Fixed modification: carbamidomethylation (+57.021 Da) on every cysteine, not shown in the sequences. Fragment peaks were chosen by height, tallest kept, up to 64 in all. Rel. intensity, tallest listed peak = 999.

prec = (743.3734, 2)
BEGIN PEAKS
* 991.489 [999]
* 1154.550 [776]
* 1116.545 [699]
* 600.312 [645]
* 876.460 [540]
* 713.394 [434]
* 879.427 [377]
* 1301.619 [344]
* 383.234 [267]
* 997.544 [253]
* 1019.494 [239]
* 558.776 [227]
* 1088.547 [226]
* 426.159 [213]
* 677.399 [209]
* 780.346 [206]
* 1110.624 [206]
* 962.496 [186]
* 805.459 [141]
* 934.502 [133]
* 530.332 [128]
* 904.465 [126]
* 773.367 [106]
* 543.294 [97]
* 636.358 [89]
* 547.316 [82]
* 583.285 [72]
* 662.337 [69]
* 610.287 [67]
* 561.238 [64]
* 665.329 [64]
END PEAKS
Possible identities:
1. LAFYDYIGNNPAK (99%)
Modified residues: none | Theoretical neutral mass: 1484.7300 Da | Precursor error: +1.5 ppm | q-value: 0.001 | Source protein: Photosystem II CP47 reaction center protein (psbB, P56777) | Position in protein: 309-321 | Measured neutral mass: 1484.732 Da | Residues the ladder does not order: L1-A2, N9-K13
Fragment assignments: y5 = 543.29 | y6-NH3 = 583.29 | y6 = 600.31 | b5 = 610.29 | y7 = 713.39 | y8 = 876.46 | y9 = 991.49 | y10 = 1154.55 | y11 = 1301.62

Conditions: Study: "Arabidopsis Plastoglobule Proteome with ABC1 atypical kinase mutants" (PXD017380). Sample organism: Arabidopsis thaliana. Sample details: strain: Col-0; time: 2.5 weeks growth; medium: soil, 16 hour photoperiod. Cleaved with trypsin. Which instrument? Q Exactive.